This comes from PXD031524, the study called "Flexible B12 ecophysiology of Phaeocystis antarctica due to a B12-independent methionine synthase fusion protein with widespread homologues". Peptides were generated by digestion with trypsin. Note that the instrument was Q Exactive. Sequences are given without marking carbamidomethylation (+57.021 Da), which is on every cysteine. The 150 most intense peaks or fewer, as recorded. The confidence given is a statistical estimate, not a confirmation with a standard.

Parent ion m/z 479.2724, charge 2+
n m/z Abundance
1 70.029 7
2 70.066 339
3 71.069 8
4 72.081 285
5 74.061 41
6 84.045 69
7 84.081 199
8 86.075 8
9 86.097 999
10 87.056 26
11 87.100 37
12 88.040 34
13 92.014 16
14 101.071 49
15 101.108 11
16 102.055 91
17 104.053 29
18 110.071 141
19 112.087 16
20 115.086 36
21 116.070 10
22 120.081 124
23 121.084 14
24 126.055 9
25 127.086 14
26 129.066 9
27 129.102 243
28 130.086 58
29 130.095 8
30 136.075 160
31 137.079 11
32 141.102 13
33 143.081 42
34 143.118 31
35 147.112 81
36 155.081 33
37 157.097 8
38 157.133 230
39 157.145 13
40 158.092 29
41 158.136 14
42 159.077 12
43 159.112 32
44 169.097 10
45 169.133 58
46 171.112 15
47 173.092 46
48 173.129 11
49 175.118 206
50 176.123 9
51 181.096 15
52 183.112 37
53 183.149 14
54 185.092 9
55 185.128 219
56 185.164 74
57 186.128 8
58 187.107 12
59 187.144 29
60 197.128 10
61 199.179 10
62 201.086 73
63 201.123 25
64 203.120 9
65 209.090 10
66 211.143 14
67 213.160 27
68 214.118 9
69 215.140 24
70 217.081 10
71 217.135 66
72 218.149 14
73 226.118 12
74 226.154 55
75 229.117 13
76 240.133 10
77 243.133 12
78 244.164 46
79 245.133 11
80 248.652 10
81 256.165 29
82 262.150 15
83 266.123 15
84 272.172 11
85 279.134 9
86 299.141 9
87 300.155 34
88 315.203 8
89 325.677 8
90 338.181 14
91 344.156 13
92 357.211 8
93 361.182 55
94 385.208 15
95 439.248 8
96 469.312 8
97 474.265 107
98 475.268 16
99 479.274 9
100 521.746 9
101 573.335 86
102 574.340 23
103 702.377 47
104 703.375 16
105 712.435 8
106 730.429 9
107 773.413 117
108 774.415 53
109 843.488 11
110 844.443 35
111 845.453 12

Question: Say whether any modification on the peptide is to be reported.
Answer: Modifications to report: none.

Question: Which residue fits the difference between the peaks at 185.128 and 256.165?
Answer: Measured gap 71.037 versus residue mass 71.037: a match to alanine (A).

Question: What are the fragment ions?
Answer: immonium V = 72.08, immonium E-H2O = 84.05, immonium L/I = 86.10, immonium L/I isotope = 87.10, immonium D = 88.04, immonium E = 102.06, immonium R-NH3 = 112.09, AA-CO internal = 115.09, AA internal = 143.08, a2 = 157.13, y1-NH3 = 158.09, a2 isotope = 158.14, AE-CO internal = 173.09, y1 = 175.12, y1 isotope = 176.12, b2 = 185.13, VI-CO internal = 185.16, AE internal = 201.09, EV-CO internal = 201.12, VI internal = 213.16, EV internal = 229.12, b3 = 256.17, AEV internal = 300.16, y3-NH3 = 344.16, a4 = 357.21, y3 = 361.18, b4 = 385.21, y4 = 474.27, y4 isotope = 475.27, precursor++ = 479.27, y5 = 573.34, y5 isotope = 574.34, y6 = 702.38, y6 isotope = 703.38, y7 = 773.41, y7 isotope = 774.42, y8 = 844.44, y8 isotope = 845.45

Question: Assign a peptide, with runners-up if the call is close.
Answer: LAAEVIADR
ID confidence: confident